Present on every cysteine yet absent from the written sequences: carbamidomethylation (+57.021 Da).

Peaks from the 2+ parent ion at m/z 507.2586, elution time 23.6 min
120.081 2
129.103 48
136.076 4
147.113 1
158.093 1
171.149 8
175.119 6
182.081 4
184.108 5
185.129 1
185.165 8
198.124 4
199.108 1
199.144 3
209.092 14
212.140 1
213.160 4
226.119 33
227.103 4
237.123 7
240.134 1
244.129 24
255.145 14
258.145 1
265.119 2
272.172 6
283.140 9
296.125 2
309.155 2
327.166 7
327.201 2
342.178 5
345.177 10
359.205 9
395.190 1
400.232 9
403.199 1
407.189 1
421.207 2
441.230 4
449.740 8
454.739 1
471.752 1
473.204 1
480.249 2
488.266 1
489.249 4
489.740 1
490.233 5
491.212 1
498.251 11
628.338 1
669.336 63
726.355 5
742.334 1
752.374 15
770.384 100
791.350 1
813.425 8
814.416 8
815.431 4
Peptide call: N(deam)KTYFSPR (0.99)
Modified residues: deamidation on N1
Molecular formula: C46H68N12O14
Calculated mass: 1012.4978 Da
Precursor error: +4.8 ppm
Matched intensity: 68%
Bond coverage: 6 of 7
Protein: Ly6/PLAUR domain-containing protein 3 (LYPD3, O95274)
Residues: 227-234
Neutral mass: 1012.503 Da
Annotation: y1 +R = 175.119, y2 +P = 272.172, y3 +S = 359.205, y5 +YF = 669.336, y6 +T = 770.384, y7^2 +K = 449.740, b2 +N(deam)K = 244.129, b3 +T = 345.177, b6 +YFS = 742.334, y1-NH3 = 158.093, y2-NH3 = 255.145, y3-NH3 = 342.178, y4-H2O = 488.266, y4-NH3 = 489.249, y6-H2O = 752.374, y7-NH3^2 = 441.230, b2-H2O = 226.119, b2-NH3 = 227.103, b3-H2O = 327.166, b4-H2O = 490.233, b4-NH3 = 491.212, precursor-H2O^2 = 498.251, internal TY-CO = 237.123, internal TY = 265.119, imm. F = 120.081, imm. Y = 136.076

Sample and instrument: The sample derives from Homo sapiens. The proteins had been digested by trypsin. Fragmentation used: HCD.